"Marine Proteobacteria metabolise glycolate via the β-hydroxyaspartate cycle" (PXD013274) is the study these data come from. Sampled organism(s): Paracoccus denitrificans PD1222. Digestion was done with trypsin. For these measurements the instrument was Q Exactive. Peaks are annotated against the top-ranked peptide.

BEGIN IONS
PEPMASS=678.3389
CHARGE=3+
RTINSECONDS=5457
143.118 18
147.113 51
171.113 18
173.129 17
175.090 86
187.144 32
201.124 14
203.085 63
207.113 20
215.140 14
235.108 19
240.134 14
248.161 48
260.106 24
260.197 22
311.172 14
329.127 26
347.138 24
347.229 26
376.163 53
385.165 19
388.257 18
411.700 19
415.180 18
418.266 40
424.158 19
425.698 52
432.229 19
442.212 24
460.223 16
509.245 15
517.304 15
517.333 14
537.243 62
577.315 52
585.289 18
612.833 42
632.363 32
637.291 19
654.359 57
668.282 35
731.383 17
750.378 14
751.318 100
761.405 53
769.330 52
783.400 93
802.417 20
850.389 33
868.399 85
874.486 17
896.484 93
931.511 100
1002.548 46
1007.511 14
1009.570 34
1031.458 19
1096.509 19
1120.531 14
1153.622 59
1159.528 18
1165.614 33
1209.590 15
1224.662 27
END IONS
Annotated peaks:
y1 +K	147.113
y2 +T	248.161
y3 +V	347.229
y4 +A	418.266
y5 +V	517.333
y6 +D	632.363
y7 +E	761.405
y8 +L	874.486
y9 +G	931.511
y10 +A	1002.548
y11 +Y	1165.614
b4	424.158
b5 +L	537.243
b6 +M	668.282
b7 +T	769.330
b7++	385.165
b8 +V	868.399
b9 +Y	1031.458
b11 +AG	1159.528
y4-NH3++	201.124
b7-H2O	751.318
b7-H2O++	376.163
b8-H2O	850.389
b8-H2O++	425.698
a5	509.245
int GL-CO	143.118
int GL	171.113
int YA-CO	207.113
int YA	235.108
int GLED	415.180
int NLMT	460.223
Best hit: HDGNLMTVYAGLEDVAVTK
Conf.: 0.99
Elemental formula: C88H141N23O30S
Explained intensity: 52%
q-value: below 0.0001
Organism: Paracoccus denitrificans
Observed mass: 2031.995 Da
Stretches of unproven order: H1-N4